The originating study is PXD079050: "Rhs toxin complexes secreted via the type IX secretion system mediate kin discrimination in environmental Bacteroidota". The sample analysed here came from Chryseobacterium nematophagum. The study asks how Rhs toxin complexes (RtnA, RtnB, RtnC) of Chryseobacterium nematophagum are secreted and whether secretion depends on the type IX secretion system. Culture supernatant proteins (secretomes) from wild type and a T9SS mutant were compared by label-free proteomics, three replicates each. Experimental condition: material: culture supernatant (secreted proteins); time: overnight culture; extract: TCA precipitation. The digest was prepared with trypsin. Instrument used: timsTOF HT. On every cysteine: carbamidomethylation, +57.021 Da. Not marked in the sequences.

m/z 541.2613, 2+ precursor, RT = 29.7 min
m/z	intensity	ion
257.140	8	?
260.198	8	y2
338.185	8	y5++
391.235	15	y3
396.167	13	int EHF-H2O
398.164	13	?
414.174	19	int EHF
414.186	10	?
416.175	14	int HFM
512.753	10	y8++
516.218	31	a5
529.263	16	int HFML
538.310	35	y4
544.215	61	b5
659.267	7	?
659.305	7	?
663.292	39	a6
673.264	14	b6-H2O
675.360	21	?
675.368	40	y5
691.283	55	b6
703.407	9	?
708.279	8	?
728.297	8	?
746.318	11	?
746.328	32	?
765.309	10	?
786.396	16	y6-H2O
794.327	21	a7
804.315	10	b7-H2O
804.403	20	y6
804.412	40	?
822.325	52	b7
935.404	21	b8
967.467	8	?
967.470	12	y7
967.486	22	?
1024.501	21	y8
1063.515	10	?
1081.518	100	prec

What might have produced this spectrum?
GGYEHFMLK
Conf.: 99%

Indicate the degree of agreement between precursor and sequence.
The theoretical value, m/z 541.2604, yields a relative error of +1.7 ppm.

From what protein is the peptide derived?
Glutamine--fructose-6-phosphate aminotransferase [isomerizing] (glmS, A0A3M7TI62), residues 253 to 261.